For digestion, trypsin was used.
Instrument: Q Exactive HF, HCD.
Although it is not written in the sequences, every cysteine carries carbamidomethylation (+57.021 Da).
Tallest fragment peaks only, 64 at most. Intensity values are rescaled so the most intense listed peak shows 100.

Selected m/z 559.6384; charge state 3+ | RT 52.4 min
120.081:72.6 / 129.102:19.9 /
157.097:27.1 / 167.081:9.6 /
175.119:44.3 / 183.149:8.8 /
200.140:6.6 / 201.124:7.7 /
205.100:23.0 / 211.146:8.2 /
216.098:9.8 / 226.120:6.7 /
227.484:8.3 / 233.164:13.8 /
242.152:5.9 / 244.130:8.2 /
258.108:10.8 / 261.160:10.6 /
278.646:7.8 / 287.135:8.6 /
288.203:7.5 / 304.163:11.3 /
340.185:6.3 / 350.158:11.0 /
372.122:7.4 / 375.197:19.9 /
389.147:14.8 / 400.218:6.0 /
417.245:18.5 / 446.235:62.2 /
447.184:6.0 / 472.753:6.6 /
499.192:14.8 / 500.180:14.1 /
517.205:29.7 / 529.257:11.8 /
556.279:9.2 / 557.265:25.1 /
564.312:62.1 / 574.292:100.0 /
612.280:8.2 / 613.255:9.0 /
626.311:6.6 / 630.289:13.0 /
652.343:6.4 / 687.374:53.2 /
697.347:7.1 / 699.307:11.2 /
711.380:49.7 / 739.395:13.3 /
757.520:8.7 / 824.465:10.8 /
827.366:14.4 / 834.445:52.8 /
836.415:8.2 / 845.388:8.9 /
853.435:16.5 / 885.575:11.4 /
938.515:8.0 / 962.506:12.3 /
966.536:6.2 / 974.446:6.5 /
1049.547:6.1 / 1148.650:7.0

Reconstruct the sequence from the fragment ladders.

The 3+ precursor at m/z 559.6384 corresponds to a neutral mass of 1675.893 Da.

y series, C-terminal residue first, counted from water plus a proton (19.018):
y1 175.119: +156.101 = R
y2 304.163: +129.044 = E
y3 417.245: +113.082 = L/I
y4 564.312: +147.067 = F
y5 711.380: +147.068 = F
y6 824.465: +113.085 = L/I
y7 938.515: +114.050 = N
y9 1148.650: +210.135 = maybe L/I + P; order not shown
From the final y ion to the whole peptide (MH+): 528.25 = a stretch that the mass alone does not identify

b series, read from the N-terminus, starting from a proton (1.007):
b? 157.097: +156.090 = maybe R, or G + V; order not shown
b? 400.218: +243.121 = maybe D + K, or R + S; order not shown
b? 529.257: +129.039 = E
b? 626.311: +97.054 = P
b? 739.395: +113.084 = L/I
b? 853.435: +114.040 = N
b? 966.536: +113.101 = L/I

Putting the steps together: [gap 156.090][gap 243.121]EPLNLFFLER. This is not a full sequence. L = Leu or Ile.

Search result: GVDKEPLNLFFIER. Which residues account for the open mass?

GV weighs 156.090, for the gap of 156.090.
DK weighs 243.122, for the gap of 243.121.
Its calculated mass is 1675.893 Da, and the precursor gives 1675.893.

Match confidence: confident
Fragment matches: 120.081 imm(F), 129.102 a2, 157.097 b2, 175.119 y1, 183.149 internal-PL-CO, 211.146 internal-PL, 233.164 internal-LF-CO, 244.130 a3, 261.160 internal-LF, 287.135 y2-NH3, 304.163 y2, 340.185 internal-EPL, 400.218 b4, 417.245 y3, 529.257 b5, 564.312 y4, 626.311 b6, 687.374 b12++, 711.380 y5, 739.395 b7, 824.465 y6, 836.415 b8-NH3, 853.435 b8, 938.515 y7, 966.536 b9, 1148.650 y9